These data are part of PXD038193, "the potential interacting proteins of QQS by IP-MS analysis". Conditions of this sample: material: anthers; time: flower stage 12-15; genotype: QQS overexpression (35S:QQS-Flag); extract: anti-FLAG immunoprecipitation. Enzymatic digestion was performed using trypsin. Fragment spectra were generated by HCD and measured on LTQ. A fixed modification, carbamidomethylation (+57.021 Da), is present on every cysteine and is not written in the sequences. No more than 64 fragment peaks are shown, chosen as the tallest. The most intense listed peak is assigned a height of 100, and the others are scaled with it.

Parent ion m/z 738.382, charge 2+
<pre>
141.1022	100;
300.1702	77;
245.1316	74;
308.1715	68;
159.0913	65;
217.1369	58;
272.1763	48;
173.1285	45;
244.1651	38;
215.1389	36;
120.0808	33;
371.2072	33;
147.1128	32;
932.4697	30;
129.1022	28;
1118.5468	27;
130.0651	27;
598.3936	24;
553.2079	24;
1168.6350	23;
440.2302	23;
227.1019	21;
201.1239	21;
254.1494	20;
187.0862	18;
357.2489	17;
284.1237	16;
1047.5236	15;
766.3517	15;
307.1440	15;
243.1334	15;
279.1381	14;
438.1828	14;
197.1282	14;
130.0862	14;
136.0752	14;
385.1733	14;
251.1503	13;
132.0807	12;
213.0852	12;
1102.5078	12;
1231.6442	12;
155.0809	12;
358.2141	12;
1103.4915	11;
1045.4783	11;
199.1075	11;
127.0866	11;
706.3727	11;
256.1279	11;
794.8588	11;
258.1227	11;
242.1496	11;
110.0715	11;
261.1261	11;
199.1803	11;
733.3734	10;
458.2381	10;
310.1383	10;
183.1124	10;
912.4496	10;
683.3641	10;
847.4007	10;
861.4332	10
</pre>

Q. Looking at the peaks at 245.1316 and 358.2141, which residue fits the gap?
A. Here the gap is 113.0825, a match for leucine or isoleucine (L/I) with its residue mass of 113.0841.

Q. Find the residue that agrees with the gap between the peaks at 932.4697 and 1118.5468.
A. The step is 186.0771; tryptophan (W) has residue mass 186.0793 and matches it.

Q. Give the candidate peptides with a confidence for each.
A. MLIWAQTQLDEK [0.99]

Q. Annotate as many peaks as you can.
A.
* 147.1128 = y1
* 733.3734 = y6
* 861.4332 = y7
* 932.4697 = y8
* 1118.5468 = y9
* 1231.6442 = y10
* 245.1316 = b2
* 358.2141 = b3
* 129.1022 = y1-H2O
* 130.0862 = y1-NH3
* 217.1369 = a2
* 371.2072 = int. IWA
* 159.0913 = W immonium

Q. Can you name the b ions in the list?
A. b2 and b3.

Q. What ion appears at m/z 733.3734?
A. m/z 733.3734 is assigned as y6, that is, the last 6 residues (TQLDEK), charge 1+.

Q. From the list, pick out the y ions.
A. y1, y6, y7, y8, y9 and y10.

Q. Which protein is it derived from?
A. Protein GID8 homolog (GID8, Q84WK5), residues 213 to 224; it is shared, with other genes numbering 1.